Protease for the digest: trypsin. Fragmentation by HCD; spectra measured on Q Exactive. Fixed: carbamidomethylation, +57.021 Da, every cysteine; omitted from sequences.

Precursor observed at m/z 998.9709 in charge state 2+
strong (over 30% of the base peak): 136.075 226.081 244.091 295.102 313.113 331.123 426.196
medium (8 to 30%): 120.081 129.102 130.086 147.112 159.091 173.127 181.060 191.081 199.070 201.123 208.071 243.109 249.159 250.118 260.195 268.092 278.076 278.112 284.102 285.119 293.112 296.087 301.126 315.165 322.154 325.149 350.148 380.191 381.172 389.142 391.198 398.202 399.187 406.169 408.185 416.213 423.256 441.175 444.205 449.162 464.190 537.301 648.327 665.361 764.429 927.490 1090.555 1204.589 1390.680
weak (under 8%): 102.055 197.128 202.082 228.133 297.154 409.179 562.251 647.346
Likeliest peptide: ENSLYWNYYVQNYLK
Assignment confidence: 99%
Mods: none | Molecular formula: C95H129N21O27 | Mass error: -4.7 ppm | Explained intensity: 71%
Fragment annotation: b3-H2O at 313.113; immonium Y at 136.075; b3 at 331.123; b4-H2O at 426.196; b2-H2O at 226.081; b2 at 244.091; y1 at 147.112; y7 at 927.490; immonium W at 159.091; y4 at 537.301; y6 at 764.429; y9 at 1204.589; y5 at 665.361; y2 at 260.195; internal NY at 278.112; y1-H2O at 129.102; internal YW at 350.148; internal SL-CO at 173.127; y8 at 1090.555; internal NY-CO at 250.118; y1-NH3 at 130.086; y10 at 1390.680; internal SL at 201.123; internal NSL at 315.165; y5-NH3 at 648.327; y3 at 423.256; internal QNY at 406.169; internal YWN at 464.190; internal NYY at 441.175; internal YVQ at 391.198; internal QN at 243.109; internal WN at 301.126; a4 at 416.213; internal YW-CO at 322.154; b4 at 444.205; internal VQ at 228.133; internal NSL-H2O at 297.154; a1 at 102.055; internal NS at 202.082